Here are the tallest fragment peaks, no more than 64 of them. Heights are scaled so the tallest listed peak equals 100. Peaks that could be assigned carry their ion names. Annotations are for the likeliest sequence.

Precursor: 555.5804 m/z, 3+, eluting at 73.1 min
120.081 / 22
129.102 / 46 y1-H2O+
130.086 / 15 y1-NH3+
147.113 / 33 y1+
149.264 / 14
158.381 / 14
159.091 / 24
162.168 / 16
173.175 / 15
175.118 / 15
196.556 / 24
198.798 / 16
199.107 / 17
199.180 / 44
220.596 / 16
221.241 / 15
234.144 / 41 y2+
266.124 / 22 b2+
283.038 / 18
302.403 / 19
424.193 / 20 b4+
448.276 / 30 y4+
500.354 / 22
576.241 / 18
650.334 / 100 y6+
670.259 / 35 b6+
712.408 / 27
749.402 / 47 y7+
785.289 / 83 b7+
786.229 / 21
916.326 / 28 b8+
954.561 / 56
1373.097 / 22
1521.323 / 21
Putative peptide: HQSAMDDMVSDITSK, 99%
Chemical formula: C66H109N19O27S2
Calculated monoisotopic mass: 1663.7182 Da
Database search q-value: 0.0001
Precursor neutral mass: 1663.719 Da
Order not fixed by the main ion series: H1-Q2, S3-A4, M5-D6, S10-D11, I12-T13

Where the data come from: In terms of species, the sample is from Sparus aurata. The proteins underwent trypsin digestion. Measurements were performed with Q Exactive as the instrument.